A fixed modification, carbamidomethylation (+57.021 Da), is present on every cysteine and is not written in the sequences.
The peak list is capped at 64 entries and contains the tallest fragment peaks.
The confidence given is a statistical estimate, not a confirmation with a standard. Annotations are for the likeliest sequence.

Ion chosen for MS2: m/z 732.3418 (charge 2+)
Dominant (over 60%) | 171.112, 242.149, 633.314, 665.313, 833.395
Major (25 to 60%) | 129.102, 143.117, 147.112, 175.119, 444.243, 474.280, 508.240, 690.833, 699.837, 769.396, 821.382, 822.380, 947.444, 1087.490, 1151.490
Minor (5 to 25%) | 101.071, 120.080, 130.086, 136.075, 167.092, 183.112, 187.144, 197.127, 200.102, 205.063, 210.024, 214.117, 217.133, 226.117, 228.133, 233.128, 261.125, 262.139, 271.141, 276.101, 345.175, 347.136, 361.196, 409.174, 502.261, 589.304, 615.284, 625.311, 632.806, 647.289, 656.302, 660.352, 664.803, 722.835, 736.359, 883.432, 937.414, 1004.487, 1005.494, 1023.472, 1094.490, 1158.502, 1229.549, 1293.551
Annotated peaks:
- y1 +R, 175.119
- y2 +W, 361.196
- y3 +L, 474.280
- y4 +D, 589.304
- y6 +PM[Oxidation], 833.395
- y7 +N, 947.444
- y8 +M[Oxidation], 1094.490
- y9 +G, 1151.490
- y11 +AA, 1293.551
- y11^2, 647.289
- b2 +AV, 171.112
- b3 +A, 242.149
- y6-CH4SO, 769.396
- y9-CH4SO, 1087.490
- y11-CH4SO^2, 615.284
- a2, 143.117
- internal AAG, 200.102
- internal AGM[Oxidation], 276.101
- internal AAGM[Oxidation], 347.136
Likeliest peptide: AVAAGM[Oxidation]NPM[Oxidation]DLWR - confident, 99%
Formula: C62H98N18O19S2
Calculated monoisotopic mass: 1462.6697 Da
Explained intensity: 34%
Bonds covered: 10 of 12
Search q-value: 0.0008
Protein: 60 kDa heat shock protein, mitochondrial (hspA, Q54J97)
Protein positions: 123-135
Residues whose order the peaks leave open: A1-V2, P8-M9

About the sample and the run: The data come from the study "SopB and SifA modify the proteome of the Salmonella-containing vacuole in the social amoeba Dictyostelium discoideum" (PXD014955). The study covers Dictyostelium discoideum and Salmonella enterica subsp. enterica serovar Typhimurium str. 14028S. Experimental condition: fraction: gel slice 5. The proteins had been digested by trypsin. Recorded with HCD fragmentation (instrument: Q Exactive).